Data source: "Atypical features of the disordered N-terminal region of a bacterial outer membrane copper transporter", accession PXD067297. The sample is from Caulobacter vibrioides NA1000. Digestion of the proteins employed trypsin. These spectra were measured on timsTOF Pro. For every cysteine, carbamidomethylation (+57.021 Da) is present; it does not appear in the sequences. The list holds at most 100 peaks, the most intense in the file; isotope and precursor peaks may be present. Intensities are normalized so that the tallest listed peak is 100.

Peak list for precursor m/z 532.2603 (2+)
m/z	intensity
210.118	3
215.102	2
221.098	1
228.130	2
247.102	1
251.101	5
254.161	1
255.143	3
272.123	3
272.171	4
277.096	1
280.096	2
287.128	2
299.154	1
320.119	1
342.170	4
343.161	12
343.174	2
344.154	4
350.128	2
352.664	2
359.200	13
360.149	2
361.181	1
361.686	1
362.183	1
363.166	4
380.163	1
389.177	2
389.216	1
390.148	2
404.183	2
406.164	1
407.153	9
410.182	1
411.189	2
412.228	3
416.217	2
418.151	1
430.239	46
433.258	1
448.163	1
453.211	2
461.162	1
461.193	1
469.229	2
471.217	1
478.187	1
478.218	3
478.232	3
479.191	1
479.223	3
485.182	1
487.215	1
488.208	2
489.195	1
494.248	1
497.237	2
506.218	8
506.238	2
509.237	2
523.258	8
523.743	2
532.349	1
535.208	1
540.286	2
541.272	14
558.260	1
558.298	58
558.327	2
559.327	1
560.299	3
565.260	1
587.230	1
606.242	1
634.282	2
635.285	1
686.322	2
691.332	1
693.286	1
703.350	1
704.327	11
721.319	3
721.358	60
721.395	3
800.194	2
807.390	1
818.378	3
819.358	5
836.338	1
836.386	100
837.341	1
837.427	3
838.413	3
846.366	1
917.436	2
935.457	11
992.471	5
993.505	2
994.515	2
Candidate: AGVDYQASPR
Confidence in the match: 0.99
PTMs: none
Chemical formula: C45H70N14O16
Protein's organism: Caulobacter vibrioides
Termini: one end was not made by the enzyme
Order taken from the database: P9-R10
Assignments:
ion	m/z
internal VD	215.102
b3	228.130
y2-H2O	254.161
y2-NH3	255.143
internal GVD	272.123
y2	272.171
y3-NH3	342.170
b4	343.161
y3-NH3 M+1	343.174
y6-NH3^2	352.664
y3	359.200
y6^2	361.181
internal YQA	363.166
internal DYQ	407.153
y7-NH3^2	410.182
y4-H2O	412.228
y4	430.239
b5-H2O	488.208
b5	506.218
parent-H2O^2	523.258
parent-NH3^2	523.743
y5-H2O	540.286
y5-NH3	541.272
y5	558.298
b6	634.282
b6 M+1	635.285
y6-H2O	703.350
y6-NH3	704.327
y6	721.358
y7-H2O	818.378
y7-NH3	819.358
y7	836.386
y8-H2O	917.436
y8	935.457
y9	992.471